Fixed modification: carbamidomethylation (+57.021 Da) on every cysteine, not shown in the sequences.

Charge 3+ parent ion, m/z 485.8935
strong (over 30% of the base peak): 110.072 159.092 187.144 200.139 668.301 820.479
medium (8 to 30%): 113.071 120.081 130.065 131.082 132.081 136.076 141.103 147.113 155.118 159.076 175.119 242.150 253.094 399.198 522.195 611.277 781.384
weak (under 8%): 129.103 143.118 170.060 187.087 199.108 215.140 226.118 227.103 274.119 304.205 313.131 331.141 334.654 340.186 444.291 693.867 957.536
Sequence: GTWGSWIGPDHDK (0.99)
Modified residues: none; Theoretical neutral mass: 1454.6579 Da; Precursor mass error: +0.5 ppm; Intensity explained: 50%; Observed mass: 1454.659 Da
Marked peaks:
Imm-H: 110.072
y1-H2O+: 129.103
a2+: 131.082
y1+: 147.113
b2+: 159.076
Imm-W: 159.092
internal-DH: 253.094
internal-SW: 274.119
internal-WGS-H2O: 313.131
internal-WGS: 331.141
y6++: 334.654
y3+: 399.198
y5+: 611.277
y6+: 668.301
y7+: 781.384

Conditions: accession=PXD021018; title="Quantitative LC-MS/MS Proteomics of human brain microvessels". Species sampled: Homo sapiens. Cleaved with trypsin. Fragmentation: HCD; instrument: Q Exactive HF.